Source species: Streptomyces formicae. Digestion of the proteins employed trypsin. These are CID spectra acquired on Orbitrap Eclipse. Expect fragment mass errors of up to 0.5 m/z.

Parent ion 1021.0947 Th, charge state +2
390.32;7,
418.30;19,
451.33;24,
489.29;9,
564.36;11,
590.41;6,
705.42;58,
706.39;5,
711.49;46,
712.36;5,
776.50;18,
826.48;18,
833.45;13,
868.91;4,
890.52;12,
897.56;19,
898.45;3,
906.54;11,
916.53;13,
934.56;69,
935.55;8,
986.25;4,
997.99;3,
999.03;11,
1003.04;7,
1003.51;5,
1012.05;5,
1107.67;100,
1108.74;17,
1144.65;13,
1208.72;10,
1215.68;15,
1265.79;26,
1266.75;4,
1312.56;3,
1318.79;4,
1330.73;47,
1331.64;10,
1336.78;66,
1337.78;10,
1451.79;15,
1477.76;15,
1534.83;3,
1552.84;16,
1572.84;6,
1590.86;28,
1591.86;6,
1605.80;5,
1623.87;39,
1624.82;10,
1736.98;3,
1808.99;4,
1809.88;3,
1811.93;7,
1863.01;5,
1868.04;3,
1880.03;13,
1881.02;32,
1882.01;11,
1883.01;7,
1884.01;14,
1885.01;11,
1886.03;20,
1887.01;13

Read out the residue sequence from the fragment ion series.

The precursor, m/z 1021.0947 with charge state 2+, has neutral mass 2040.175 Da.

y ions, from the C-terminus, starting at water plus a proton (19.018):
y1 451.33: +432.31 = K(+304.21)
y2 564.36: +113.03 = L/I
y3 711.49: +147.13 = F
y4 826.48: +114.99 = D
y5 897.56: +71.08 = A
y7 1107.67: +210.11 = a gap that fits L/I + P (order open)
y8 1208.72: +101.05 = T
y9 1265.79: +57.07 = G
y10 1336.78: +70.99 = A
y11 1451.79: +115.01 = D
y12 1552.84: +101.05 = T
y13 1623.87: +71.03 = A
Beyond the last y ion, up to the whole peptide (MH+): 417.31 = L/I with the terminal +304.21

Reading the b ions from the N-terminus, with a proton (1.007) as the start:
b1 418.30: +417.29 = L/I with the terminal +304.21
b2 489.29: +70.99 = A
b3 590.41: +101.12 = T
b4 705.42: +115.01 = D
b5 776.50: +71.08 = A
b6 833.45: +56.95 = G
b7 934.56: +101.11 = T
b9 1144.65: +210.09 = a gap that fits L/I + P (order open)
b10 1215.68: +71.03 = A
b11 1330.73: +115.05 = D
b12 1477.76: +147.03 = F
b13 1590.86: +113.10 = L/I
What is left from the last b ion to MH+ less water: 432.31 = K(+304.21)

The steps fix (tmtpro)-LATDAGT[210.09]ADFLK(tmtpro), where a mass stands for residues that they leave open. Each L may be isoleucine.

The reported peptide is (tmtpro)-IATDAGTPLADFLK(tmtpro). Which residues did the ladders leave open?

210.09 = PL (calculated 210.137)
The whole peptide comes to 2040.175 Da, against 2040.175 measured.

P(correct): 0.99
Peak labels: 390.32: a1, 418.30: b1, 451.33: y1, 489.29: b2, 564.36: y2, 590.41: b3, 705.42: b4, 706.39: b4 13C, 711.49: y3, 712.36: y3 13C, 776.50: b5, 826.48: y4, 833.45: b6, 897.56: y5, 898.45: y5 13C, 906.54: a7, 916.53: b7-H2O, 934.56: b7, 935.55: b7 13C, 1003.51: a8, 1012.05: precursor-H2O^2, 1107.67: y7, 1108.74: y7 13C, 1144.65: b9, 1208.72: y8, 1215.68: b10, 1265.79: y9, 1266.75: y9 13C, 1318.79: y10-H2O, 1330.73: b11, 1331.64: b11 13C, 1336.78: y10, 1337.78: y10 13C, 1451.79: y11, 1477.76: b12, 1534.83: y12-H2O, 1552.84: y12, 1572.84: b13-H2O, 1590.86: b13, 1591.86: b13 13C, 1605.80: y13-H2O, 1623.87: y13, 1624.82: y13 13C